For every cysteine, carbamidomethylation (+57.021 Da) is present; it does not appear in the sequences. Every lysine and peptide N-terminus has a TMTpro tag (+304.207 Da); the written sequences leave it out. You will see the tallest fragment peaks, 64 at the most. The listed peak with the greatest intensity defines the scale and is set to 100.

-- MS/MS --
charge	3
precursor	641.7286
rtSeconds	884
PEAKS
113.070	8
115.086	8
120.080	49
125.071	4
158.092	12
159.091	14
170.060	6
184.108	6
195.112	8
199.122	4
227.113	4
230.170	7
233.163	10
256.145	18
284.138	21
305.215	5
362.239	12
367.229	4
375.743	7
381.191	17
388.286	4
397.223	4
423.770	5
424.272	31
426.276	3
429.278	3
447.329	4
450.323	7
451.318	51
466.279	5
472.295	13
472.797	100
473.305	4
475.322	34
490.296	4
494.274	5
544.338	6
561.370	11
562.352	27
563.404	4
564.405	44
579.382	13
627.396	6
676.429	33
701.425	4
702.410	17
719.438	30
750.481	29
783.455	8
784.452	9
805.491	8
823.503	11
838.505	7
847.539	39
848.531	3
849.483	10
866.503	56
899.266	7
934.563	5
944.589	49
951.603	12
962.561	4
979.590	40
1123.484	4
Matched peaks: 120.08 -> immonium F; 159.09 -> immonium W; 195.11 -> int PP; 256.15 -> int PW-CO; 284.14 -> int PW; 305.22 -> whole tag; 362.24 -> b1; 367.23 -> y3-NH3++; 375.74 -> y3++; 381.19 -> int PPW; 397.22 -> int PWL; 424.27 -> y4++; 447.33 -> a2; 451.32 -> y1; 472.80 -> y5++; 475.32 -> b2; 490.30 -> b6++; 494.27 -> int IPPW; 544.34 -> b3-H2O; 562.35 -> b3; 564.41 -> y2; 701.43 -> b4-H2O; 702.41 -> b4-NH3; 719.44 -> b4; 750.48 -> y3; 838.51 -> a5; 847.54 -> y4; 849.48 -> b5-NH3; 866.50 -> b5; 944.59 -> y5; 962.56 -> b6-NH3; 979.59 -> b6
Candidates, best first: {"GISR(cit)FIPPWLK": "high"}
Cleavages seen: 10 of 10 | Protein match: Band 4.1-like protein 2 (EPB41L2, O43491) | Residues: 73-83 | Organism: Homo sapiens | Observed mass: 1922.164 Da

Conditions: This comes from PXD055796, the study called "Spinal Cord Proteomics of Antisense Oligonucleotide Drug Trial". Species: Homo sapiens. Conditions of this sample: run type: fraction series; material: spinal cord tissue; extract: high-pH reversed-phase peptide fraction; fraction: 54. The protein sample was treated with trypsin for digestion. Peptides were fragmented with HCD and the spectra were recorded on Orbitrap Astral.